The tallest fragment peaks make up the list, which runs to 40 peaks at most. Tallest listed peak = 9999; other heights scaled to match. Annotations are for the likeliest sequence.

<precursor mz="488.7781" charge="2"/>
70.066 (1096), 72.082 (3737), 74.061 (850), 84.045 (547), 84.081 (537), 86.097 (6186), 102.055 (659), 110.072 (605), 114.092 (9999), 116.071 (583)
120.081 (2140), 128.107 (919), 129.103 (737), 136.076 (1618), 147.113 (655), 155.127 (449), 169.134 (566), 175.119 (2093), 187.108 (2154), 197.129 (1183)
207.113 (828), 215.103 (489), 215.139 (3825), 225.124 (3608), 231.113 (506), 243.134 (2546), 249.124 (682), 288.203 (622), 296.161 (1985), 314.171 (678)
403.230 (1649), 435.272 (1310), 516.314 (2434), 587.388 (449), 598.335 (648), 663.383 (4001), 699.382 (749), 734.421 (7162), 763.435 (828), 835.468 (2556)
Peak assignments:
ion	m/z
y1	175.119
y3	403.230
y4	516.314
y5	663.383
y6	734.421
y7	835.468
b2	243.134
b3	314.171
b2-H2O	225.124
b3-H2O	296.161
a1	114.092
a2	215.139
imm V	72.082
imm T	74.061
imm E-H2O	84.045
imm L/I	86.097
imm E	102.055
imm F	120.081
Call: [Acetyl]-VTAFIVER (prob. 0.85)
Modified residues: acetylation on the N-terminus | Molecular formula: C45H73N11O13 | Theoretical neutral mass: 975.5389 Da | Mass error: +2.8 ppm | Bonds covered: 6 of 7 | Order not shown by the fragments: V6-E7

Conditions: Sample organism: Drosophila melanogaster. Sample details: strain: S2R+; material: cells; silac mix: Hakai knockdown (heavy) vs lacZ control knockdown (light), forward. Cleavage enzyme: trypsin. How were the spectra acquired? On Q Exactive Plus, using HCD.